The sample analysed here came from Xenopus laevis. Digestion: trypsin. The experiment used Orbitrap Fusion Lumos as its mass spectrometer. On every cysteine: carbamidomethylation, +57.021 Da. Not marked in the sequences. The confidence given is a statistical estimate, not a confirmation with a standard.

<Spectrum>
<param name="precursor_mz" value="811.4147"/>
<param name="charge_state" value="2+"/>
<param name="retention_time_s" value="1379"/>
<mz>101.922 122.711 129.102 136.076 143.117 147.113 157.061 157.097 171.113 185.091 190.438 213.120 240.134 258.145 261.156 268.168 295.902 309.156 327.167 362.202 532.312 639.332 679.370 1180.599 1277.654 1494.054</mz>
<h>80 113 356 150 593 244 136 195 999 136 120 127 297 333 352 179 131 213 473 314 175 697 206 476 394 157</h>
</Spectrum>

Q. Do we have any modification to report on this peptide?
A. None to report.

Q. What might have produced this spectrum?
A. {"VASSPPEFQFGLTNK": "near certain, 99%"}

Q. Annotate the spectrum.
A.
  129.102 y1-H2O
  143.117 a2
  147.113 y1
  157.097 internal SP-CO
  171.113 b2
  185.091 internal SP
  240.134 b3-H2O
  258.145 b3
  261.156 y2
  327.167 b4-H2O
  362.202 y3
  532.312 y5
  639.332 y11++
  679.370 y6
  1180.599 y10
  1277.654 y11

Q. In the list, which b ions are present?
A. b2 and b3.

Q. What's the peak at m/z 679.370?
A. That's y6 at m/z 679.370, in other words the last 6 residues (FGLTNK), charge 1+.

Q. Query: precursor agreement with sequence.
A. theoretical_mz=811.4147; error=0.0 ppm.

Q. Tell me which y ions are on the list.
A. y1, y2, y3, y5, y6, y10 and y11.